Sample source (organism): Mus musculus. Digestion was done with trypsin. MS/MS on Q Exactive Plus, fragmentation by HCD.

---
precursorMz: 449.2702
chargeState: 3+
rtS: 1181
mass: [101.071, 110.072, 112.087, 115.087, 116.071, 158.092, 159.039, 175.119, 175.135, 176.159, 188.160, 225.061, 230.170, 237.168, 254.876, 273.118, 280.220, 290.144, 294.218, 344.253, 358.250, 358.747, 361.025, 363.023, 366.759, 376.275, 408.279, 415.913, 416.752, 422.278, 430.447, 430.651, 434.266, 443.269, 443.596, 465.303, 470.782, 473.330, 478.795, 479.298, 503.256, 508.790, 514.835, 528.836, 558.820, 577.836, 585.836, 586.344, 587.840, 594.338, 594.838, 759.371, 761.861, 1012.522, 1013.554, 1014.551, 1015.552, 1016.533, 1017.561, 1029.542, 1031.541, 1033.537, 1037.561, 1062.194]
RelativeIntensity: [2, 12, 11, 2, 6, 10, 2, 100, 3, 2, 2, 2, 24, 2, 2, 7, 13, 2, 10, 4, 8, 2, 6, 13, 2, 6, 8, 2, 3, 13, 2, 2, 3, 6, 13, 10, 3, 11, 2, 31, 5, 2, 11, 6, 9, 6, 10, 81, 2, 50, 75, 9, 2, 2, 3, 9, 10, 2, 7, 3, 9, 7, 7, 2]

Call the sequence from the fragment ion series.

The precursor at m/z 449.2702 with charge 3+ has a neutral mass of 1344.789 Da.

With water plus a proton (19.018) as the starting point, the y ladder from the C-terminus reads:
y1 175.119: +156.101 = R
y2 290.144: +115.025 = D
y4 503.256: +213.112 = a gap (could be G + R, or N + V, in either order)
y6 759.371: +256.115 = perhaps Q + Q
From the final y ion to the full peptide (MH+): 586.43 = K(+229.16) with the terminal +229.16

From these steps alone: [+229.1629]-K[+229.1629][256.115 Da][213.112 Da]DR.

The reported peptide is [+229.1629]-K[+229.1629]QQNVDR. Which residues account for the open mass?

256.115 = QQ (calculated 256.117)
213.112 = NV (calculated 213.111)
The peptide's calculated mass is 1344.788 Da.

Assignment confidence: 99%
Annotated peaks:
175.12 → y1+
290.14 → y2+
503.26 → y4+
759.37 → y6+
294.22 → b1++
358.25 → b2++
422.28 → b3++
479.30 → b4++
528.84 → b5++
586.34 → b6++
158.09 → y1-NH3+
273.12 → y2-NH3+
470.78 → b4-NH3++
577.84 → b6-NH3++
443.27 → precursor-H2O+++
443.60 → precursor-NH3+++
101.07 → Imm-Q
112.09 → Imm-R-NH3
230.17 → intact tag